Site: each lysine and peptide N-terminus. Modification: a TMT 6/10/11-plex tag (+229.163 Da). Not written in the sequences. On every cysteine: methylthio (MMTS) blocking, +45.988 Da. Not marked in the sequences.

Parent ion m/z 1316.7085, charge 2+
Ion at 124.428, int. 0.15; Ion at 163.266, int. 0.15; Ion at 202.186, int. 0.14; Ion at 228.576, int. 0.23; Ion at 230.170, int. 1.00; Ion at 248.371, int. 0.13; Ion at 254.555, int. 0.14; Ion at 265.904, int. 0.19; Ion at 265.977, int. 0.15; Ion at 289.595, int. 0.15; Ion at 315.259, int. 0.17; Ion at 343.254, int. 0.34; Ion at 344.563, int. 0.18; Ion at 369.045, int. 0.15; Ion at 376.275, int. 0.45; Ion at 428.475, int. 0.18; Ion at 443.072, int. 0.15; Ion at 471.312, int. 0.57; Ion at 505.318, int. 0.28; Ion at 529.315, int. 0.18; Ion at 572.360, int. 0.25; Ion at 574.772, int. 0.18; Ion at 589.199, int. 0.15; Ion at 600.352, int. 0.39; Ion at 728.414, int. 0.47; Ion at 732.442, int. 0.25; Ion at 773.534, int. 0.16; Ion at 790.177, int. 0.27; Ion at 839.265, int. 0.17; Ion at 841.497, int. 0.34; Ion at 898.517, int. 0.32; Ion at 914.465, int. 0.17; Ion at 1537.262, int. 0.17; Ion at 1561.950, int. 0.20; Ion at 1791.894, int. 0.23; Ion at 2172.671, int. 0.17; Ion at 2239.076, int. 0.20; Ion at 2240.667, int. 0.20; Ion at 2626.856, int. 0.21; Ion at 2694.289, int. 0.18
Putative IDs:
#1 LQEQLGPVTQEFWDNLEK	near certain, 99%
Modifications: only the fixed ones; Theoretical neutral mass: 2631.3950 Da; Backbone bonds with an ion: 9 of 17; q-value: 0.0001; Residues whose order the peaks leave open: P7-D14, N15-L16
Annotated peaks:
Ion at 124.428, int. 0.15 = ?; Ion at 163.266, int. 0.15 = ?; Ion at 202.186, int. 0.14 = ?; Ion at 228.576, int. 0.23 = ?; Ion at 230.170, int. 1.00 = intact tag; Ion at 248.371, int. 0.13 = ?; Ion at 254.555, int. 0.14 = ?; Ion at 265.904, int. 0.19 = ?; Ion at 265.977, int. 0.15 = ?; Ion at 289.595, int. 0.15 = ?; Ion at 315.259, int. 0.17 = a1; Ion at 343.254, int. 0.34 = b1; Ion at 344.563, int. 0.18 = ?; Ion at 369.045, int. 0.15 = ?; Ion at 376.275, int. 0.45 = y1; Ion at 428.475, int. 0.18 = ?; Ion at 443.072, int. 0.15 = ?; Ion at 471.312, int. 0.57 = b2; Ion at 505.318, int. 0.28 = y2; Ion at 529.315, int. 0.18 = ?; Ion at 572.360, int. 0.25 = a3; Ion at 574.772, int. 0.18 = ?; Ion at 589.199, int. 0.15 = ?; Ion at 600.352, int. 0.39 = b3; Ion at 728.414, int. 0.47 = b4; Ion at 732.442, int. 0.25 = y4; Ion at 773.534, int. 0.16 = ?; Ion at 790.177, int. 0.27 = ?; Ion at 839.265, int. 0.17 = ?; Ion at 841.497, int. 0.34 = b5; Ion at 898.517, int. 0.32 = b6; Ion at 914.465, int. 0.17 = ?; Ion at 1537.262, int. 0.17 = ?; Ion at 1561.950, int. 0.20 = ?; Ion at 1791.894, int. 0.23 = y13; Ion at 2172.671, int. 0.17 = ?; Ion at 2239.076, int. 0.20 = ?; Ion at 2240.667, int. 0.20 = ?; Ion at 2626.856, int. 0.21 = ?; Ion at 2694.289, int. 0.18 = ?

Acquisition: The sample analysed here came from Oryctolagus cuniculus. Sample conditions: strain: New Zealand White; material: left ventricular myocardium; tmt channels: daunorubicin-treated and saline control, 3 animals each. Digestion was done with trypsin. Run on Q Exactive, fragmented with HCD.